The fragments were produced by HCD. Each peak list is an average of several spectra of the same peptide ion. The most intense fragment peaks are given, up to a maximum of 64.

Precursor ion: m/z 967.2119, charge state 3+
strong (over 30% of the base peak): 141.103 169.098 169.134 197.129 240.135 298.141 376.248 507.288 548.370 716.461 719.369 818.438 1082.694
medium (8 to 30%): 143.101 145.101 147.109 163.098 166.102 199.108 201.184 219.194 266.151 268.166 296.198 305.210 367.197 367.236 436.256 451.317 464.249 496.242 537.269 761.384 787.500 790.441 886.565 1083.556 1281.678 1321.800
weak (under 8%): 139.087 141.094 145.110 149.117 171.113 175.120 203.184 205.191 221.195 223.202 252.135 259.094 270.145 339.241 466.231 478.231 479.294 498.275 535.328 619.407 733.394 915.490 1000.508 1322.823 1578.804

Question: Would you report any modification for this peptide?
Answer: Yes, the peptide carries an iTRAQ 8-plex tag on the N-terminus and an iTRAQ 8-plex tag on K24.

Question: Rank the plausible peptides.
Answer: [iTRAQ8plex]-AMPDVPPAPTPAEPAAPVVAPAPK[iTRAQ8plex] (confidence 99%)

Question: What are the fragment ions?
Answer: 451.317 y1 | 548.370 y2 | 619.407 y3 | 716.461 y4 | 787.500 y5 | 886.565 y6 | 1082.694 y8 | 1321.800 y11 | 376.248 b1 | 507.288 b2 | 719.369 b4 | 818.438 b5 | 915.490 b6 | 1281.678 b10 | 1578.804 b13 | 479.294 a2 | 790.441 a5 | 141.103 int PA-CO | 169.098 int PA | 169.134 int VP-CO | 171.113 int VA | 197.129 int VP | 199.108 int PT | 240.135 int PAA | 252.135 int APT-H2O | 266.151 int PPA | 268.166 int APV | 270.145 int APT | 296.198 int PVV | 298.141 int PAE | 367.197 int PAPT | 367.236 int APVV | 436.256 int PAAPV | 464.249 int PPAPT | 466.231 int PAEPA | 496.242 int PTPAE | 535.328 int PAAPVV | 537.269 int PAEPAA | 305.210 tag ion | 1322.823 y11 iso1

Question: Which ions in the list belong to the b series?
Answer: b1, b2, b4, b5, b6, b10 and b13.

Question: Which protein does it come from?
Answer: Ribonuclease E (rne, P21513), residues 533 to 556.